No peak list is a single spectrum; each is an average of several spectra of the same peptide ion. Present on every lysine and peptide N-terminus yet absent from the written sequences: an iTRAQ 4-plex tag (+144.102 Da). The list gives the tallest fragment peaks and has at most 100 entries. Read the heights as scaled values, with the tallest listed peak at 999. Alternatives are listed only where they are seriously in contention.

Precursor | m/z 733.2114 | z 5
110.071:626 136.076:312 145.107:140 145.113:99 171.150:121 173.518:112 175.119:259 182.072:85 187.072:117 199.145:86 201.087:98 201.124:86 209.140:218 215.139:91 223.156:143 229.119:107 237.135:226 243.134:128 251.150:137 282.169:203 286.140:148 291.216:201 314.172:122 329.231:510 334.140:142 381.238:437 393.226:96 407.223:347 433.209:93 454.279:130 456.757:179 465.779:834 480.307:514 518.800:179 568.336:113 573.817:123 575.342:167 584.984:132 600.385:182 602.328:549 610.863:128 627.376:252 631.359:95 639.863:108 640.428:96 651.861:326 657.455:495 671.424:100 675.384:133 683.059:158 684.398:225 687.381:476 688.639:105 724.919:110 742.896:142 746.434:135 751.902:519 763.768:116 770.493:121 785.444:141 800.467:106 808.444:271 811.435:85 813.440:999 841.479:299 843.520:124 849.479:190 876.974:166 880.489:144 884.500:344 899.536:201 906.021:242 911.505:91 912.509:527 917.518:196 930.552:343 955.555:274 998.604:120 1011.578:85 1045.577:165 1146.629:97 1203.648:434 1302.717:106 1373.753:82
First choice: HVVFGEVVEGLDKLVHIEAVGTDSGEPLKR - 0.99
Elemental formula: C156[13C]9H269N42[15N]3O48
Monoisotopic mass: 3661.0205 Da
Share of listed intensity explained: 83%
Bond coverage: 24 of 29
Residues the ladder does not order: G10-D12, G25-E26, P27-K29
Fragment matches:
- 813.440: b6
- 465.779: y7++
- 110.071: imm(H)
- 602.328: y10++
- 912.509: b7
- 751.902: y13++
- 480.307: b3
- 329.231: y4++
- 657.455: y4
- 687.381: y12++
- 381.238: b2
- 1203.648: y10
- 407.223: b6++
- 884.500: y22+++
- 930.552: y7
- 651.861: y11++
- 841.479: y21+++
- 955.555: b15++
- 808.444: y14++
- 175.119: y1
- 627.376: b4
- 906.021: b14++
- 237.135: int(VH)
- 684.398: b5
- 209.140: int(VH-CO)
- 282.169: b1
- 917.518: y23+++
- 849.479: b13++
- 600.385: int(DKLV)
- 456.757: b7++
- 876.974: y15++
- 1045.577: y8
- 683.059: b16+++
- 286.140: int(GEV)
- 223.156: int(HI-CO)
- 742.896: y13-H2O++
- 334.140: int(FGE)
- 785.444: a6
- 145.107: tag ion
- 251.150: int(HI)
- 746.434: y18+++
- 584.984: y15+++
- 243.134: int(IE)
- 843.520: y6
- 573.817: y9++
- 314.172: int(IEA)
- 171.150: int(VV-CO)
- 187.072: int(GE)
- 763.768: b18+++
- 229.119: int(EV)
- 1302.717: y11
- 201.087: int(EA)
- 1146.629: y9
- 640.428: y4-NH3
- 433.209: int(VFGE)
- 215.139: int(IE-CO)
- 911.505: b23+++
- 201.124: int(EV-CO)
- 199.145: int(VV)
- 1011.578: b8
- 1373.753: y12

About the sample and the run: Species sampled: Plasmodium falciparum. These are HCD spectra.